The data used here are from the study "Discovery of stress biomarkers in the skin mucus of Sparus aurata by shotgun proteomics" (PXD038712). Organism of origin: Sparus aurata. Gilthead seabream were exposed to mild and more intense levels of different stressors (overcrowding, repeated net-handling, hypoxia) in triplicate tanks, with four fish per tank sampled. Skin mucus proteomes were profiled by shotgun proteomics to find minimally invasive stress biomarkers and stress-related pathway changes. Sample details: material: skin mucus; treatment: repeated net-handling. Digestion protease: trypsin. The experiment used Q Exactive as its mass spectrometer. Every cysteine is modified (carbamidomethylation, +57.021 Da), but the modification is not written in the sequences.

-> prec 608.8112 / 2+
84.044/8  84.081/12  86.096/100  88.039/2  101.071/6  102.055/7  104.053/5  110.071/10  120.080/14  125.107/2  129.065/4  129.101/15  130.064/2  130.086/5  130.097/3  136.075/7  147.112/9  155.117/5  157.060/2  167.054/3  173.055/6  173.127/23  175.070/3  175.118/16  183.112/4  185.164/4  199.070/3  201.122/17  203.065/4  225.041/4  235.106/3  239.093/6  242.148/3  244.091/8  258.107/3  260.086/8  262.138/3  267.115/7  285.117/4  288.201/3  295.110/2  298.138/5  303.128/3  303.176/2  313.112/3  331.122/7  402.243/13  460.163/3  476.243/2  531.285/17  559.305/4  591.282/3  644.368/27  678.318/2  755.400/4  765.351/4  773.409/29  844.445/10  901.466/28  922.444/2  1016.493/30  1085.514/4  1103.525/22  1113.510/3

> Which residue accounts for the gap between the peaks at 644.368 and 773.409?
The separation is 129.041, consistent with glutamate (E) at residue mass 129.043.

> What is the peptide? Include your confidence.
1. LSDGAELENLR - 0.99

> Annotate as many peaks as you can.
y1 175.118
y2 288.201
y3 402.243
y4 531.285
y5 644.368
y6 773.409
y7 844.445
y8 901.466
y9 1016.493
y10 1103.525
b2 201.122
y6-H2O 755.400
y10-H2O 1085.514
b2-H2O 183.112
b3-H2O 298.138
a2 173.127
internal-GA-CO 101.071
internal-GA 129.065
internal-DG 173.055
internal-SD-CO 175.070
internal-SD 203.065
internal-EN 244.091
internal-GAE 258.107
internal-SDG 260.086
internal-SDGA 331.122
E-H2O immonium 84.044
L/I immonium 86.096
D immonium 88.039
E immonium 102.055